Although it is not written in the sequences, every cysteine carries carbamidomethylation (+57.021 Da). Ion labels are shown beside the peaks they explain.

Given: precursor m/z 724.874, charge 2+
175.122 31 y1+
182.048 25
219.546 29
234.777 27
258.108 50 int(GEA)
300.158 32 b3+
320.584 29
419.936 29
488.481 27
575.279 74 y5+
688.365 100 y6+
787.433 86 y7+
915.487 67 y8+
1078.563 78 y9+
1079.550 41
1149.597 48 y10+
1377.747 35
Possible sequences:
1. IGEAYQVLGDVER	0.99
Chemical formula: C63H101N17O22 | Calculated monoisotopic mass: 1447.7307 Da | Backbone bonds with an ion: 7 of 12 | Neutral mass: 1447.733 Da | Stretches of unproven order: I1-E3, G9-E12

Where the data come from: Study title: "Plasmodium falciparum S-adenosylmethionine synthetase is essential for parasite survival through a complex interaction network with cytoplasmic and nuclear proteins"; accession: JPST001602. The study characterises S-adenosylmethionine synthetase (PfSAMS) of Plasmodium falciparum with a conditional knockdown and proximity-dependent biotin identification (BioID). Parasite lines expressing PfSAMS fused to GFP-BirA were biotin-labelled, and biotinylated proteins from schizonts or gametocytes were enriched on streptavidin and compared with controls to define the PfSAMS interaction network. Sample details: organism: Plasmodium falciparum; strain: NF54; extract: streptavidin pull-down of biotinylated proteins; method: nanoLC-MS/MS Orbitrap Exploris 480 DDA positive mode. Digestion enzyme: trypsin. The fragments were produced by HCD.